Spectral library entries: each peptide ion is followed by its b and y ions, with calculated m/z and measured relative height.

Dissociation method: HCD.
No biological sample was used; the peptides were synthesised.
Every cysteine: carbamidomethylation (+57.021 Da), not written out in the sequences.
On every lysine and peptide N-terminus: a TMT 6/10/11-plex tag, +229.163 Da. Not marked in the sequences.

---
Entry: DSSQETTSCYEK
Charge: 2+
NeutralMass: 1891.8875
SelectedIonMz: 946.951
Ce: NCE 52
mz_array: [345.197, 376.276, 432.229, 505.318, 519.261, 647.320, 668.382, 731.340, 776.362, 877.410]
intensity_array: [100.00, 29.00, 46.00, 8.00, 37.01, 32.01, 4.00, 3.00, 20.00, 4.00]
label: ["b1", "y1", "b2", "y2", "b3", "b4", "y3", "y10++", "b5", "b6"]

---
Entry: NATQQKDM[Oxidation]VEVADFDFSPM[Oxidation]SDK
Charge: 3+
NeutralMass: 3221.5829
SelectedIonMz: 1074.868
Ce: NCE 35
mz_array: [344.213, 376.276, 411.715, 415.250, 455.231, 491.303, 516.298, 565.340, 578.335, 622.854, 644.357, 696.371, 725.370, 745.906, 772.415, 810.427, 822.423, 859.961, 895.480, 909.455, 952.993, 1026.527, 1056.523, 1084.041, 1129.673, 1157.575, 1171.550, 1201.091, 1244.700, 1318.619, 1433.646, 1504.683]
intensity_array: [25.00, 100.00, 15.00, 16.00, 3.00, 18.99, 13.00, 15.00, 30.00, 99.02, 14.00, 15.00, 5.00, 15.00, 13.00, 37.99, 35.01, 18.01, 10.00, 14.00, 29.00, 18.01, 12.00, 20.00, 4.00, 3.00, 7.00, 4.00, 14.00, 9.00, 7.00, 5.00]
label: ["b1", "y1", "y5++", "b2", "y6++", "y2", "b3", "b6++", "y3", "b7++", "b4", "b8++", "y4", "b9++", "b5", "b10++", "y5", "b11++", "b12++", "y6", "b13++", "b14++", "y7", "b15++", "b6", "b16++", "y8", "b17++", "b7", "y9", "y10", "y11"]

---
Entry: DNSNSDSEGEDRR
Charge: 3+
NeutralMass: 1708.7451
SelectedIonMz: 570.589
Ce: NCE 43
mz_array: [166.114, 175.119, 223.627, 316.659, 331.220, 345.197, 424.696, 459.240, 546.272, 632.311, 660.315, 747.347, 768.324, 848.386, 862.374]
intensity_array: [100.00, 87.01, 18.99, 25.00, 18.01, 40.99, 38.99, 49.00, 42.99, 15.00, 32.01, 7.00, 5.00, 4.00, 31.01]
label: ["y2++", "y1", "y3++", "y5++", "y2", "b1", "y7++", "b2", "b3", "y5", "b4", "b5", "b12++", "y7", "b6"]

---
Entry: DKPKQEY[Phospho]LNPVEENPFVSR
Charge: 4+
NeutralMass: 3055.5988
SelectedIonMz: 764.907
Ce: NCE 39
mz_array: [175.119, 262.151, 303.174, 345.197, 351.731, 361.219, 386.260, 428.946, 471.960, 508.288, 552.970, 578.886, 587.299, 590.665, 605.341, 628.679, 642.916, 661.030, 694.053, 707.437, 719.383, 737.067, 828.952, 848.426, 850.447, 885.494, 942.515, 977.469, 1076.537, 1173.590, 1287.633]
intensity_array: [13.00, 11.00, 8.00, 21.00, 10.00, 11.00, 5.00, 6.00, 29.00, 12.00, 22.00, 5.00, 3.00, 15.00, 58.01, 100.00, 5.00, 16.00, 2.00, 15.00, 24.00, 2.00, 9.00, 18.99, 2.00, 5.00, 26.00, 40.99, 8.00, 9.00, 1.00]
label: ["y1", "y2", "y5++", "b1", "b2++", "y3", "b4+++", "b5+++", "b6+++", "y4", "b7+++", "b4++", "y10++", "b8+++", "y5", "b9+++", "b5++", "b10+++", "b11+++", "b6++", "y6", "b12+++", "b7++", "y7", "b15+++", "b8++", "b9++", "y8", "y9", "y10", "y11"]

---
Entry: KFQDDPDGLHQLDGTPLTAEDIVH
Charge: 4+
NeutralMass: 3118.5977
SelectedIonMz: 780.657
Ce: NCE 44
mz_array: [156.077, 255.145, 294.218, 367.752, 368.229, 431.781, 483.256, 489.295, 537.956, 546.808, 580.642, 587.428, 595.335, 612.299, 618.337, 652.848, 656.679, 675.686, 681.359, 683.336, 734.497, 737.901, 806.430, 870.459, 977.582, 1092.609, 1304.689, 1361.710, 1474.794]
intensity_array: [98.00, 18.01, 4.00, 2.00, 2.00, 5.00, 3.00, 30.00, 6.00, 100.00, 7.00, 8.00, 3.00, 2.00, 1.00, 27.00, 2.00, 1.00, 39.99, 2.00, 2.00, 17.00, 4.00, 1.00, 5.00, 12.00, 2.00, 1.00, 1.00]
label: ["y1", "y2", "b1++", "b2++", "y3", "b3++", "y4", "b4++", "b10+++", "b5++", "b11+++", "b1", "b6++", "y5", "b12+++", "b7++", "b13+++", "b14+++", "b8++", "y6", "b2", "b9++", "b10++", "b11++", "b4", "b5", "b7", "b8", "b9"]

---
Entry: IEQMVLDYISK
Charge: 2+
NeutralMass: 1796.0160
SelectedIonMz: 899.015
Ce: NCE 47
mz_array: [343.254, 376.276, 463.308, 472.297, 576.392, 600.355, 731.396, 739.455, 830.464, 854.482, 943.548, 967.566, 1058.575, 1066.635, 1221.639]
intensity_array: [83.98, 38.99, 52.98, 100.00, 13.00, 100.00, 52.00, 14.00, 18.01, 5.00, 6.00, 3.00, 22.00, 1.00, 1.00]
label: ["b1", "y1", "y2", "b2", "y3", "b3", "b4", "y4", "b5", "y5", "b6", "y6", "b7", "y7", "b8"]

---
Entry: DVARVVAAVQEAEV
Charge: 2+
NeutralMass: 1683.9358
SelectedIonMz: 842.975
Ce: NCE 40
mz_array: [118.086, 247.129, 345.197, 444.266, 470.793, 506.311, 515.303, 555.845, 619.875, 671.404, 684.396, 719.914, 770.472, 784.436, 869.541, 940.578, 1011.615, 1110.683, 1238.742, 1241.685, 1340.753, 1367.784]
intensity_array: [5.00, 3.00, 24.00, 8.00, 26.00, 60.01, 6.00, 42.99, 100.00, 7.00, 87.01, 28.00, 7.00, 7.00, 3.00, 9.00, 27.00, 18.99, 9.00, 4.00, 10.00, 7.00]
label: ["y1", "y2", "b1", "b2", "b7++", "b8++", "b3", "b9++", "b10++", "b4", "b11++", "b12++", "b5", "b13++", "b6", "b7", "b8", "b9", "b10", "y12", "y13", "b11"]